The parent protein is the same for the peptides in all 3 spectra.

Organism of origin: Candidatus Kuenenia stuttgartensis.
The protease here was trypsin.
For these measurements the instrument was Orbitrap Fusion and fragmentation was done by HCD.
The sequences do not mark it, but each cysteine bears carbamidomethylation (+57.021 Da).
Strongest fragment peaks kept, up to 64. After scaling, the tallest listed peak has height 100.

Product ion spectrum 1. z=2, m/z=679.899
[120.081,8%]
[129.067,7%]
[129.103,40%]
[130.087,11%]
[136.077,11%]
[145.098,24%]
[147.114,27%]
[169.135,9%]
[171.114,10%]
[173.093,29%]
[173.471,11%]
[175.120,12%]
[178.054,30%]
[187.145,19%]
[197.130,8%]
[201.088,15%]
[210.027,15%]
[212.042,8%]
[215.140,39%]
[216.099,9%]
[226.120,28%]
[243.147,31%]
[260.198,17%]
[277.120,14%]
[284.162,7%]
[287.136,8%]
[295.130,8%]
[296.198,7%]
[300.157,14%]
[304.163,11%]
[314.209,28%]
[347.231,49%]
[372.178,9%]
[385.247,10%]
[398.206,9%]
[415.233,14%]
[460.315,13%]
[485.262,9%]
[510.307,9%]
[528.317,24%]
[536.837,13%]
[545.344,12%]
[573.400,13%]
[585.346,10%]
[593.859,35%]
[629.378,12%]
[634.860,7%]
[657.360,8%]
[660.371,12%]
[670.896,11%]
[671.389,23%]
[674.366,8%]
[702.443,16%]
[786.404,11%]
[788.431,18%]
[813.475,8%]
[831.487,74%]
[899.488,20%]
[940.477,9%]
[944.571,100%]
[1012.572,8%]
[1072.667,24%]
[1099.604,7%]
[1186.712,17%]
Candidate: TANKIEELISLK - 99%
Matched peaks:
147.11  y1
260.20  y2
347.23  y3
460.32  y4
573.40  y5
702.44  y6
831.49  y7
944.57  y8
1072.67  y9
536.84  y9^2+
1186.71  y10
593.86  y10^2+
629.38  y11^2+
173.09  b2
287.14  b3
415.23  b4
528.32  b5
657.36  b6
786.40  b7
899.49  b8
1012.57  b9
1099.60  b10
129.10  y1-H2O
130.09  y1-NH3
813.48  y7-H2O
585.35  y10-NH3^2+
398.21  b4-NH3
510.31  b5-H2O
145.10  a2
670.90  parent-H2O^2+
671.39  parent-NH3^2+
243.15  internal NK
296.20  internal LIS-H2O
314.21  internal LIS
372.18  internal IEE
485.26  internal IEEL

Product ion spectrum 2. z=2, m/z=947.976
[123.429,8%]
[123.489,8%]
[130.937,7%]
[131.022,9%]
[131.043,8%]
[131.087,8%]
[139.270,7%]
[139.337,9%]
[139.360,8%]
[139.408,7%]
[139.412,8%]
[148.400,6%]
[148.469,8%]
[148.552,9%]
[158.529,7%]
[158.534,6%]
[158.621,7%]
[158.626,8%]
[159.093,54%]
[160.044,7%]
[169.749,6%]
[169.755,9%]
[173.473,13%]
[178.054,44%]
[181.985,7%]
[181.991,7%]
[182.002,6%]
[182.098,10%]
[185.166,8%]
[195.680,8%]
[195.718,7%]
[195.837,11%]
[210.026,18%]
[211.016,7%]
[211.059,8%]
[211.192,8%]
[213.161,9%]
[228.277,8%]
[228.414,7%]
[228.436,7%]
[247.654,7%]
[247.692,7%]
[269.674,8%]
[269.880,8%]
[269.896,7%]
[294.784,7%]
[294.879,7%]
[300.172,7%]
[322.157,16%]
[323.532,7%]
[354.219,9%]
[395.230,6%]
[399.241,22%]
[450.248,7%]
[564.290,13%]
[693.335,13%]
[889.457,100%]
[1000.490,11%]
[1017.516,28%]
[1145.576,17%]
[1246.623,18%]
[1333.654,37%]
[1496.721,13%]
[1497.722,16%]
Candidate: VLWYSTQQPVENGAFR - 99%
Matched peaks:
450.25  y4
564.29  y5
693.34  y6
889.46  y8
1017.52  y9
1145.58  y10
1246.62  y11
1333.65  y12
1496.72  y13
213.16  b2
399.24  b3
1000.49  y9-NH3
185.17  a2
300.17  internal LW
159.09  imm W
1497.72  y13 iso1

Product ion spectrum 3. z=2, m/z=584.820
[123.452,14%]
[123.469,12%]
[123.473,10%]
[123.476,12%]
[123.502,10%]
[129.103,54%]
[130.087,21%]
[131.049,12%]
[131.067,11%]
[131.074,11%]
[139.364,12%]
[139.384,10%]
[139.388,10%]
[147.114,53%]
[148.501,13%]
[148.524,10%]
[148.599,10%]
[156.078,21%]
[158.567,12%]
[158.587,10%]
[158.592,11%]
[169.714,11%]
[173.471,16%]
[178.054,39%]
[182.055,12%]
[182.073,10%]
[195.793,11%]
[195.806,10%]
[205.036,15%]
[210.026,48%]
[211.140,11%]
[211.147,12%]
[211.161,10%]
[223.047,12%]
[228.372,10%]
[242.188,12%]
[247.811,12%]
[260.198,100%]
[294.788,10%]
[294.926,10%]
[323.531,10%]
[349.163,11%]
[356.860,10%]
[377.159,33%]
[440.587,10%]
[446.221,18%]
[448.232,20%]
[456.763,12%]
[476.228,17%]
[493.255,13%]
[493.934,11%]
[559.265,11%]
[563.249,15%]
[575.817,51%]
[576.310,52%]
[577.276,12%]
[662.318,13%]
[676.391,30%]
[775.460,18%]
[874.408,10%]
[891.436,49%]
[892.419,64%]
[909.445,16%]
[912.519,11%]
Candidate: QGAHVTVTDIK - 99%
Matched peaks:
147.11  y1
260.20  y2
676.39  y6
775.46  y7
912.52  y8
456.76  y8^2+
493.26  b5
909.45  b9
129.10  y1-H2O
130.09  y1-NH3
242.19  y2-H2O
377.16  b4-NH3
476.23  b5-NH3
577.28  b6-NH3
891.44  b9-H2O
892.42  b9-NH3
446.22  b9-H2O^2+
575.82  parent-H2O^2+
576.31  parent-NH3^2+

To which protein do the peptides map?
UDP-N-acetylmuramoylalanine--D-glutamate ligase (murD, Q1Q2J8, Kuenenia stuttgartiensis).

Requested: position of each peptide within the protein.
QGAHVTVTDIK (48-58), VLWYSTQQPVENGAFR (259-274), TANKIEELISLK (404-415).

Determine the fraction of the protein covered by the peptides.
39 out of 476 residues (8%).